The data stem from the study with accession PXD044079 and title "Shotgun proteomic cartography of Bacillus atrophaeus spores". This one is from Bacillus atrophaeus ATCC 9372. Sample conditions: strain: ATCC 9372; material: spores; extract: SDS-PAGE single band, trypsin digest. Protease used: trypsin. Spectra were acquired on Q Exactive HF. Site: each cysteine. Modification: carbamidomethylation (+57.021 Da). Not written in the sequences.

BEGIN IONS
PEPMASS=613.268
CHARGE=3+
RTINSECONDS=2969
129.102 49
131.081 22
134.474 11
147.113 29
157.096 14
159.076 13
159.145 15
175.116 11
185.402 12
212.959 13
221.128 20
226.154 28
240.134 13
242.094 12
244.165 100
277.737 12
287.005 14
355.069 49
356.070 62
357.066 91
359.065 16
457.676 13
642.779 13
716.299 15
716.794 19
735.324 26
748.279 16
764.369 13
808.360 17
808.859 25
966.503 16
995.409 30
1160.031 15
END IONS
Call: GTFTM[Oxidation]HMDHYEEVPK
Conf.: 90%
Also possible: GTFTMHM[Oxidation]DHYEEVPK (10%)
Modified residues: oxidation on M5; Bonds covered: 7 of 14; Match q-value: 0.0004; From protein: Elongation factor G (fusA, A0ABN3ZF15); Protein positions: 665-679; Stretches of unproven order: G1-T2, F3-T4, H6-H9, Y10-E12
Labelled peaks under the best match: y1-H2O+ 129.102, a2+ 131.081, y1+ 147.113, b2+ 159.076, y2-H2O+ 226.154, y2+ 244.165, y10++ 642.779, y11++ 716.299, y11++ iso1 716.794, b12++ 748.279, y6+ 764.369